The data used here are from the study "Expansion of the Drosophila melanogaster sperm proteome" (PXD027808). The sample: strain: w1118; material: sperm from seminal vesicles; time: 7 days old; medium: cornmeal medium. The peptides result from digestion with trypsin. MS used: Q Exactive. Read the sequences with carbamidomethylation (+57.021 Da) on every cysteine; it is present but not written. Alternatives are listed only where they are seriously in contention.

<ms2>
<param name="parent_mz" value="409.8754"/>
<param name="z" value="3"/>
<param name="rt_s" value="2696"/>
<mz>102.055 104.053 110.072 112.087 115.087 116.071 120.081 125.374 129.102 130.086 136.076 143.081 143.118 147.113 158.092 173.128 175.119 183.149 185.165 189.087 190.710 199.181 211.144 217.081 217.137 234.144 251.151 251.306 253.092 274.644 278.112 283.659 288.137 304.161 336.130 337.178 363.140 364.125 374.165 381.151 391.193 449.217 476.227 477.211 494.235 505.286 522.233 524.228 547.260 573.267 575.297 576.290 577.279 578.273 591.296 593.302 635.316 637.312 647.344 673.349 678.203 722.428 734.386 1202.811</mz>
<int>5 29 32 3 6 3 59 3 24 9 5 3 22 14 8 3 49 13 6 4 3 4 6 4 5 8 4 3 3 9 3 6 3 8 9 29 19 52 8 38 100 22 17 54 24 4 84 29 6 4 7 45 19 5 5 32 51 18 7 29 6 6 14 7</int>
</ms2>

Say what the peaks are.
{"E immonium": 102.06, "M immonium": 104.05, "H immonium": 110.07, "R-17 immonium": 112.09, "y1-17": 158.09, "y1": 175.12, "internal SE-28": 189.09, "internal SE": 217.08, "internal HI": 251.15, "internal DH": 253.09, "y2": 304.16, "b3-18": 363.14, "b3-17": 364.13, "y3-17": 374.17, "b3": 381.15, "y3": 391.19, "b4-18": 476.23, "b4-17": 477.21, "b4": 494.24, "y4": 522.23, "b5-18": 575.30, "b5": 593.30, "y5": 635.32, "y6": 734.39}

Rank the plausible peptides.
QDHIVIMSER 0.99

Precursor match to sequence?
Calculated m/z: 409.8765; error: -2.8 ppm.

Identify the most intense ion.
The ion y3 gives the peak at m/z 391.193; it corresponds to the last 3 residues (SER), charge 1+.

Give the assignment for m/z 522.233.
The ion y4 accounts for m/z 522.233: the last 4 residues (MSER), charge 1+.

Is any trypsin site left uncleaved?
No, none.